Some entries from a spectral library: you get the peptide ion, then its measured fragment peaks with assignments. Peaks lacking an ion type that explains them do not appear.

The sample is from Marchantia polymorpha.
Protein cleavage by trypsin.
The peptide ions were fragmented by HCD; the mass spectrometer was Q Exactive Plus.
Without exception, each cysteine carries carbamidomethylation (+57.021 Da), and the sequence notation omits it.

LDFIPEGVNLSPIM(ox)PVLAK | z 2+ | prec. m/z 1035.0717
120.081 <881> "imm(F)"
129.102 <116> "y1-H2O"
201.122 <92> "a2"
218.149 <114> "y2"
227.102 <96> "internal PE"
229.117 <262> "b2"
331.234 <96> "y3"
376.186 <999> "b3"
383.191 <119> "internal PEGV"
461.274 <218> "a4"
489.267 <85> "b4"
527.354 <225> "y5"
610.317 <88> "internal PEGVNL"
758.934 <107> "y15-CH4SO++"
790.933 <558> "y15++"
884.528 <362> "y8"
971.560 <330> "y9"
1198.674 <225> "y11"
1580.889 <552> "y15"
Estimated confidence: very high, 99%